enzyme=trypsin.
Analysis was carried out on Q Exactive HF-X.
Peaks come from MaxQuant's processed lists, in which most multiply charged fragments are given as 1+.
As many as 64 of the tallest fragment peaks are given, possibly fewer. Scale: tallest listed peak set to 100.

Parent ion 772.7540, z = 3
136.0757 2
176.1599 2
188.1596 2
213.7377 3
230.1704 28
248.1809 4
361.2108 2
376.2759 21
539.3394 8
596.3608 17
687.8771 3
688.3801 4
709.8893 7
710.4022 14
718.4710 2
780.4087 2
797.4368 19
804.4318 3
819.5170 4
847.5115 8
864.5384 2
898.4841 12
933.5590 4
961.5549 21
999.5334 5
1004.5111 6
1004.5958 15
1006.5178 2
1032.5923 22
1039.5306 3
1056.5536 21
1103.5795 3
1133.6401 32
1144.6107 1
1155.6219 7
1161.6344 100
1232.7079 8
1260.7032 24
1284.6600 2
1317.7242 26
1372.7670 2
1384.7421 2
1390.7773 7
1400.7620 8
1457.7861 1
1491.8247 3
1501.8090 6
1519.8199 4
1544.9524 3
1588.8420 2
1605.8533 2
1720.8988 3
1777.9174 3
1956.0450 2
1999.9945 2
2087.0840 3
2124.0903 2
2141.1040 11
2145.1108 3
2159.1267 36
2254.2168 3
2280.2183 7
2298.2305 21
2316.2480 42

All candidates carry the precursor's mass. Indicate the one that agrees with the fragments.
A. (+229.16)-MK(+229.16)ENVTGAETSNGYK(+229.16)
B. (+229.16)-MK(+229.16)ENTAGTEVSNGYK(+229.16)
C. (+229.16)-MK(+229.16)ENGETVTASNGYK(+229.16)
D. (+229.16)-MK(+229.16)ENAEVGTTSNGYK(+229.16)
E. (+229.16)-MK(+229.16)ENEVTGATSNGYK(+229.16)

The answer is D. The b and y ion matches total 15 for A, 14 for B, 13 for C, 23 for D and 15 for E.

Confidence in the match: 99%
Labelled peaks: [(376.2759, "y1"), (539.3394, "y2"), (596.3608, "y3"), (710.4022, "y4"), (797.4368, "y5"), (898.4841, "y6"), (999.5334, "y7"), (1056.5536, "y8"), (1155.6219, "y9"), (1284.6600, "y10"), (1956.0450, "y14"), (361.2108, "b1"), (718.4710, "b2"), (847.5115, "b3"), (961.5549, "b4"), (1032.5923, "b5"), (1161.6344, "b6"), (1260.7032, "b7"), (1317.7242, "b8"), (709.8893, "b9²⁺"), (1519.8199, "b10"), (1720.8988, "b12"), (1777.9174, "b13"), (780.4087, "y5-NH3"), (1039.5306, "y8-NH3"), (1144.6107, "b6-NH3"), (1400.7620, "b9-H2O"), (1501.8090, "b10-H2O"), (1588.8420, "b11-H2O"), (819.5170, "a3"), (933.5590, "a4"), (1004.5958, "a5"), (1133.6401, "a6"), (1232.7079, "a7"), (1491.8247, "a10"), (2316.2480, "precursor"), (136.0757, "Imm-Y"), (230.1704, "whole tag")]